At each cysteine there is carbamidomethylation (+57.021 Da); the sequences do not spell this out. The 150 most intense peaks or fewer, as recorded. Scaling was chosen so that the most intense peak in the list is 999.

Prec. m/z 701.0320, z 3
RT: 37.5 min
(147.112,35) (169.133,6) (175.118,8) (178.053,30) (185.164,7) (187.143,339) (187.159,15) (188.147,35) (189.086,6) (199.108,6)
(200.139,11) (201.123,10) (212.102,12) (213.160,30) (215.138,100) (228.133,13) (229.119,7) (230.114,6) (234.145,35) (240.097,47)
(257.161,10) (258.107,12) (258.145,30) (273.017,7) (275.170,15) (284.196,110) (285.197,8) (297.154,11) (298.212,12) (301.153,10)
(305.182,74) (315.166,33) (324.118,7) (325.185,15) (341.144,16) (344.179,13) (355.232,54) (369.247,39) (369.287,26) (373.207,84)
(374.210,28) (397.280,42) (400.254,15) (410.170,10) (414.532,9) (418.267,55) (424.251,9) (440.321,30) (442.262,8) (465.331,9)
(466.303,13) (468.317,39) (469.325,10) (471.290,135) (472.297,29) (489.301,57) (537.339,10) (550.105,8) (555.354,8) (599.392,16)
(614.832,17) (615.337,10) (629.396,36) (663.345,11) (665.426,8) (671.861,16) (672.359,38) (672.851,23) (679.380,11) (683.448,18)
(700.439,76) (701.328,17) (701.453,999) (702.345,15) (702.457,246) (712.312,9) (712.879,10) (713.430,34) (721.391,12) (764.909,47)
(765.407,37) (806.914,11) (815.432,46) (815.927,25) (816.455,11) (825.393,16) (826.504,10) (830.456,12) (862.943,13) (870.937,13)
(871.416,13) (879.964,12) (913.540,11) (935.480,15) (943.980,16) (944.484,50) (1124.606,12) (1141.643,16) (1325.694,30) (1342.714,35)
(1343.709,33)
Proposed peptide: TIEQTSVNSNNSINKPVQK (99%)
Chemical formula: C87H149N27O33; Calculated monoisotopic mass: 2100.0811 Da; Precursor error: -3.3 ppm; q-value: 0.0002; Protein match: Serine/threonine protein kinase KIN1 (KIN1, P13185); Organism: Saccharomyces cerevisiae; Measured neutral mass: 2100.074 Da; Order not fixed by the main ion series: T1-I2, P16-V17
Annotated peaks: y1 = 147.112 | y2 = 275.170 | y4 = 471.290 | y5 = 599.392 | y6 = 713.430 | y7 = 826.504 | y8 = 913.540 | y10 = 1141.643 | y11²⁺ = 614.832 | y12 = 1342.714 | y12²⁺ = 671.861 | y13²⁺ = 721.391 | y14²⁺ = 764.909 | y15²⁺ = 815.432 | y17²⁺ = 943.980 | b2 = 215.138 | b3 = 344.179 | y2-H2O = 257.161 | y2-NH3 = 258.145 | y10-NH3 = 1124.606 | y12-NH3 = 1325.694 | y12-NH3²⁺ = 663.345 | y13-NH3²⁺ = 712.879 | y16-NH3²⁺ = 870.937 | y17-NH3²⁺ = 935.480 | b15-H2O²⁺ = 806.914 | a2 = 187.143 | internal TS = 189.086 | internal IN-CO = 200.139 | internal SI = 201.123 | internal QT-H2O = 212.102 | internal IN = 228.133 | internal QT = 230.114 | internal EQ-H2O = 240.097 | internal EQ = 258.107 | internal NSI-H2O = 297.154 | internal NSI = 315.166 | internal PVQ = 325.185 | a2 13C = 188.147 | y4 13C = 472.297 | y11²⁺ 13C = 615.337 | y14²⁺ 13C = 765.407 | y15²⁺ 13C = 815.927 | y12 13C = 1343.709

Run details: Sample source (organism): Saccharomyces cerevisiae. Experimental condition: strain: S288c (ATCC 204508); material: tryptic digest of whole cells with spiked-in protein digests; spike-in mixture: sample 1. Digested with trypsin. Mass spectrometer: Q Exactive. Fragmentation method: HCD.